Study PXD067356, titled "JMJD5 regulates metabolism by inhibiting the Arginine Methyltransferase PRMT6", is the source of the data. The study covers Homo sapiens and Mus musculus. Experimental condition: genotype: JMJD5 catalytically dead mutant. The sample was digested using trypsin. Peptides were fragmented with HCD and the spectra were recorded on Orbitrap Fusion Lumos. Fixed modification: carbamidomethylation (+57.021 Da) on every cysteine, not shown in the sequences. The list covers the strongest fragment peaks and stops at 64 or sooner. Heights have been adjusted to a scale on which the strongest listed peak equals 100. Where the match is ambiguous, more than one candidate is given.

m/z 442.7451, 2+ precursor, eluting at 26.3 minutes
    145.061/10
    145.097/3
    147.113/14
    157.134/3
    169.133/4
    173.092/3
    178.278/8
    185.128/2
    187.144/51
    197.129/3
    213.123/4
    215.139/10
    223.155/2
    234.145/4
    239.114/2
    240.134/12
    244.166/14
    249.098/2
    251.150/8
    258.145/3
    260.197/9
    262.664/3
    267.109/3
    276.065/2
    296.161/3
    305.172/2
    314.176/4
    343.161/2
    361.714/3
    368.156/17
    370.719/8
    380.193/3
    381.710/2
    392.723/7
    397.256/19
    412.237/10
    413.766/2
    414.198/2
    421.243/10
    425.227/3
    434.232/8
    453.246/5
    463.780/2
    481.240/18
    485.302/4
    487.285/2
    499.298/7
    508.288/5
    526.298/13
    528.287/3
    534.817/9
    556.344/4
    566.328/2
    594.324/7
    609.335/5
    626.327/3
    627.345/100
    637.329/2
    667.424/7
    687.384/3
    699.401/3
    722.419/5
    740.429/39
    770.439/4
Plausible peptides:
1. [Carbamyl]-TLTEHLK	very likely
Mods: carbamylation on the N-terminus
Chemical formula: C38H65N11O13
Calculated monoisotopic mass: 883.4763 Da
Intensity explained: 70%
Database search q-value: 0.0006
Fragment assignments: 145.061 is b1, 147.113 is y1, 187.144 is int. LT-CO, 197.129 is int. LT-H2O, 215.139 is int. LT, 223.155 is int. HL-CO, 239.114 is int. EH-CO, 240.134 is b2-H2O, 249.098 is int. EH-H2O, 251.150 is int. HL, 258.145 is b2, 260.197 is y2, 267.109 is int. EH, 305.172 is y5-H2O^2+, 314.176 is y5^2+, 361.714 is y6-H2O^2+, 368.156 is int. TEH, 370.719 is y6^2+, 380.193 is int. EHL, 397.256 is y3, 434.232 is precursor-NH3^2+, 481.240 is int. LTEH, 508.288 is y4-H2O, 526.298 is y4, 609.335 is y5-H2O, 627.345 is y5, 722.419 is y6-H2O, 740.429 is y6